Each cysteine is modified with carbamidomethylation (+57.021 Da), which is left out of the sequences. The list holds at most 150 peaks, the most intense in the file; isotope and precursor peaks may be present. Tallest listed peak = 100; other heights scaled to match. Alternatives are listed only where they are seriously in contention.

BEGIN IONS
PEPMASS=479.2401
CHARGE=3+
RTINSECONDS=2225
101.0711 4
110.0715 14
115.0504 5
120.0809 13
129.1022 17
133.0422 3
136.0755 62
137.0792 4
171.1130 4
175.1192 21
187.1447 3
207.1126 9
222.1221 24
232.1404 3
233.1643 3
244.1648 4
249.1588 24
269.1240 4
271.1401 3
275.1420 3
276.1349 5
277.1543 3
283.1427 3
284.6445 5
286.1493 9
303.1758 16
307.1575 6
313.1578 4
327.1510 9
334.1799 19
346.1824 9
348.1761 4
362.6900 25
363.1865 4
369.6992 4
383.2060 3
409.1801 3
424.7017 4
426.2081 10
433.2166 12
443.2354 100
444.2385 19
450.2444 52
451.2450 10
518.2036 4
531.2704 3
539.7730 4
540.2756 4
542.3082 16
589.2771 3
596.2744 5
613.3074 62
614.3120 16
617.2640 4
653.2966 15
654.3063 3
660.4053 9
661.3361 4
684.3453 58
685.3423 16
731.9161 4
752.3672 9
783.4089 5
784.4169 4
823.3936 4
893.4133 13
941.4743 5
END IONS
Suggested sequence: DK(gg)HSAVAYFQR
Estimated probability: 99%
Other possibilities: none
Modifications: a diglycine remnant of ubiquitin on K2; Molecular formula: C63H94N20O19; Precursor mass error: -1.3 ppm; Explained intensity: 53%; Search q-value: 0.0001; Protein: Neutrophil cytosol factor 2 (Ncf2, O70145); Position in protein: 67-77; Taxon: Mus musculus; Measured neutral mass: 1434.698 Da
Labelled peaks: 101.0711 [imm(Q)], 110.0715 [imm(H)], 120.0809 [imm(F)], 136.0755 [imm(Y)], 137.0792 [imm(Y) 13C], 171.1130 [internal AV], 175.1192 [y(1)+], 276.1349 [internal FQ], 286.1493 [y(2)-NH3+], 303.1758 [y(2)+], 307.1575 [y(4)++], 327.1510 [b(5)++], 433.2166 [y(3)-NH3+], 450.2444 [y(3)+], 451.2450 [y(3)+ 13C], 539.7730 [y(9)++], 540.2756 [y(9)++ 13C], 596.2744 [y(4)-NH3+], 613.3074 [y(4)+], 614.3120 [y(4)+ 13C], 653.2966 [b(5)+], 684.3453 [y(5)+], 685.3423 [y(5)+ 13C], 752.3672 [b(6)+], 783.4089 [y(6)+], 784.4169 [y(6)+ 13C], 823.3936 [b(7)+], 941.4743 [y(8)+]

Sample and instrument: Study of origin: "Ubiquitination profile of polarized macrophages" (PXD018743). Sample origin: Mus musculus. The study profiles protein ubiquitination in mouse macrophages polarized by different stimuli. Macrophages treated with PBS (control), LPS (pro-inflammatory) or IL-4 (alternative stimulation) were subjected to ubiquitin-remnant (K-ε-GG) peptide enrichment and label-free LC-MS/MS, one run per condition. Conditions of this sample: material: macrophages; treatment: vehicle (PBS); extract: K-ε-GG ubiquitin remnant peptide enrichment. Protease: trypsin. Tandem mass spectra were obtained on Q Exactive by means of HCD fragmentation.